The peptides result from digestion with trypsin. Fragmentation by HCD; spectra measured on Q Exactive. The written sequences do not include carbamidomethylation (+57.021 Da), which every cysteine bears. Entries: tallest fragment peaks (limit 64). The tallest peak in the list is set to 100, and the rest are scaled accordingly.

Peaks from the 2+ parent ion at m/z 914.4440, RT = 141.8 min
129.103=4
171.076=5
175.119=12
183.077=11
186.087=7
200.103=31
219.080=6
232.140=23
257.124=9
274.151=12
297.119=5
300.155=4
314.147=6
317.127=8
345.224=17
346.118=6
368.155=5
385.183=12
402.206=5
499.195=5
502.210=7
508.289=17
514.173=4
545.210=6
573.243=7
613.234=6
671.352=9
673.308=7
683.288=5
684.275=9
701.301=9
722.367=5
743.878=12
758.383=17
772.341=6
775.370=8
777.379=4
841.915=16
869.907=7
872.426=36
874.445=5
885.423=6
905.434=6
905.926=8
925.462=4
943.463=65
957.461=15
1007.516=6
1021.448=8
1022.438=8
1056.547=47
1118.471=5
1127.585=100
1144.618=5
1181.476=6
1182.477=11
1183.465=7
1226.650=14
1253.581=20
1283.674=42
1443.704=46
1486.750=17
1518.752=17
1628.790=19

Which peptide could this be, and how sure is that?
AQGQCGVALANSYYLGR (99%)

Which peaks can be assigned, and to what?
1127.59 y10, 943.46 y8, 1056.55 y9, 1443.70 y13, 1283.67 y12, 872.43 y7, 200.10 b2, 232.14 y2, 1628.79 y15, 345.22 y3, 758.38 y6, 508.29 y4, 1226.65 y11, 175.12 y1, 385.18 b4, 183.08 b2-NH3, 257.12 b3, 684.28 b7-NH3, 671.35 y5, 701.30 b7, 317.13 CGV internal, 905.93 parent-NH3^2, 186.09 QG internal, 673.31 a7, 772.34 b8, 314.15 QGQ internal, 885.42 b9, 545.21 b5, 346.12 GQC internal, 905.43 parent-H2O^2, 683.29 b7-H2O, 368.16 b4-NH3, 777.38 y14-H2O^2

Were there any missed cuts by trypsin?
Count: 0.

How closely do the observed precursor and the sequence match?
The expected m/z is 914.4440, making the error 0.0 ppm.

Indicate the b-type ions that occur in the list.
b2, b3, b4, b5, b7, b8 and b9.